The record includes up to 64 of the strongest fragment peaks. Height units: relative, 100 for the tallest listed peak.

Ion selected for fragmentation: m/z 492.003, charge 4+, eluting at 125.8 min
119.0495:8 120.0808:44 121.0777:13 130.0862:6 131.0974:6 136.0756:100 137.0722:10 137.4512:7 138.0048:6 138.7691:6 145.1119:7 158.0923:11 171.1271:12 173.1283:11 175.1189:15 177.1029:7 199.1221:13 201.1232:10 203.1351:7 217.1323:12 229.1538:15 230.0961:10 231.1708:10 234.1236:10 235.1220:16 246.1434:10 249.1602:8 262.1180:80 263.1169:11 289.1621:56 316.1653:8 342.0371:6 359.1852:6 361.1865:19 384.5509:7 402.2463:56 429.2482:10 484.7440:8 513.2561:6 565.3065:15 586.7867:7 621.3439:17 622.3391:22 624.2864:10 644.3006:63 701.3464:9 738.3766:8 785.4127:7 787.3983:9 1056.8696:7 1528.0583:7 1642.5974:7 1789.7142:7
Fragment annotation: y1 +R (175.1189), y3 +GG (289.1621), y4 +L (402.2463), y5 +Y (565.3065), b8++ (484.7440), b9++ +G (513.2561), b10++ +F (586.7867), b11++ +D (644.3006), y1-NH3 (158.0923), imm(F) (120.0808), imm(Y) (136.0756)
Ranking: {"DENRKPVEGFDIYLGGR": 0.99}
Chemical formula: C86H133N25O28 | Explained intensity: 44% | Bond coverage: 8 of 16 | Neutral mass: 1963.983 Da | Order not fixed by the main ion series: D1-E8

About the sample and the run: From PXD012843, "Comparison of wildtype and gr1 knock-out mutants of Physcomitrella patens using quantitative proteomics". Origin (species): Physcomitrium patens. The sample was digested using trypsin. The instrument was Q Exactive, and the fragmentation method was HCD.